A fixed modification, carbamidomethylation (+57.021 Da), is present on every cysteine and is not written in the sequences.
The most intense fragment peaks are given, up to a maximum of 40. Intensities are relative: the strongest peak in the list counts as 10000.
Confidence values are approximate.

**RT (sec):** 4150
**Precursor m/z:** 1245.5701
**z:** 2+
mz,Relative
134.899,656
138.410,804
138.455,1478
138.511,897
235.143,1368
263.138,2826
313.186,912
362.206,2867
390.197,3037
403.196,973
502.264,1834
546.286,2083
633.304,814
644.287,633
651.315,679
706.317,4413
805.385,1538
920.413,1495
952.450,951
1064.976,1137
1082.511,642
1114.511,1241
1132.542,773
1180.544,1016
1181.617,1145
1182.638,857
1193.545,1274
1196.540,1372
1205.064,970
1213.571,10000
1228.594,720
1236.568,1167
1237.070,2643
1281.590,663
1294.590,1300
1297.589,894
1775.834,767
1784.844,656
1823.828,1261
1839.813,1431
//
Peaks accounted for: 390.197 y3 +NEK, 546.286 y5 +GV, 706.317 y6 +C, 805.385 y7 +V, 952.450 y8 +F, 1196.540 y10 +PM(+15.99), 1297.589 y11 +T, 1839.813 y16, 920.413 y16^2, 1064.976 y19^2 +MSA, 1114.511 y20^2 +V, 263.138 b2 +YV, 362.206 b3 +V, 651.315 b6 +MSA, 1193.545 b11, 1294.590 b12 +T, 1132.542 y10-64, 633.304 b6-18, 235.143 a2, 1213.571 parent-64^2, 1236.568 parent-18^2, 313.186 internal PSK, 644.287 internal PSKDDT, 1237.070 parent-18^2+i
Best match: YVVMSAPSKDDTPM(+15.99)FVCGVNEK
Confidence: 0.90
Other possibilities: none close
Modifications: oxidation on M14; Mass error: -0.8 ppm; Cleavages seen: 10 of 21; Precursor neutral mass: 2489.126 Da; Order not shown by the fragments: Y1-V2, M4-A6, P7-D11, P13-M14, G18-V19, N20-K22

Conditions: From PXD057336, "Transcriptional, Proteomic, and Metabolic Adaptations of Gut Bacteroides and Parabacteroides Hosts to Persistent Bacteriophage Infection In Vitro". Enzymatic digestion was performed using trypsin. Fragmentation: HCD; instrument: Orbitrap Exploris 480.